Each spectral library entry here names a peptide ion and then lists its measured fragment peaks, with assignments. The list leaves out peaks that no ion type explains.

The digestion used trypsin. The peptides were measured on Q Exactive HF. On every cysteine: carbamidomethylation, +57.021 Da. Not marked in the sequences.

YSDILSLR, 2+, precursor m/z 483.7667
175.118 31 y1
223.107 41 a2
366.132 31 b3
488.317 100 y4
601.403 32 y5
716.432 27 y6
803.463 73 y7
Confidence in the match: 0.90

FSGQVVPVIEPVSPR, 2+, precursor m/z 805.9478
169.132 1 internal VP-CO
175.118 1 y1
186.087 6 internal GQ
197.128 2 internal VP
199.142 1 internal VV
207.112 2 a2
228.134 2 internal QV
235.108 8 b2
255.145 1 y2-NH3
272.170 1 y2
273.118 12 internal SGQ
274.117 2 b3-H2O
284.159 1 internal PVS
285.155 6 internal GQV
359.203 1 y3
372.186 9 internal SGQV
402.175 2 b4-H2O
403.160 1 b4-NH3
420.187 15 b4
439.254 2 internal PVIE
491.262 7 a5
501.246 5 b5-H2O
502.234 5 b5-NH3
519.255 10 b5
538.295 1 y5-NH3
555.321 19 y5
618.325 3 b6
684.361 2 y6
797.455 5 y7
993.569 100 y9
1092.636 20 y10
1191.710 7 y11
Confidence in the match: 0.99

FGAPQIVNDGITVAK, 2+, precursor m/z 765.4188
169.097 2 internal AP
177.102 6 a2
198.123 13 internal PQ-CO
200.139 1 y2-H2O
201.122 3 y2-NH3
205.096 40 b2
218.149 24 y2
226.118 100 internal PQ
230.076 1 internal ND
272.161 2 internal GIT
276.133 11 b3
287.097 3 internal NDG
297.155 4 internal APQ
317.217 10 y3
339.202 35 internal PQI
354.175 2 internal GAPQ
373.186 3 b4
386.165 3 internal VNDG
400.183 3 internal NDGI
418.264 22 y4
438.271 11 internal PQIV
473.252 3 a5
484.215 5 b5-NH3
501.241 7 b5
570.322 6 y11-H2O 2+
586.336 4 a6
588.370 22 y6
597.303 3 b6-NH3
614.331 4 b6
619.341 9 y12-NH3 2+
627.854 28 y12 2+
667.341 6 internal PQIVND
703.398 10 y7
713.393 2 b7
817.440 32 y8
916.508 54 y9
1029.591 48 y10
1140.631 8 y11-NH3
1157.643 12 y11
1254.698 12 y12
Confidence in the match: 0.95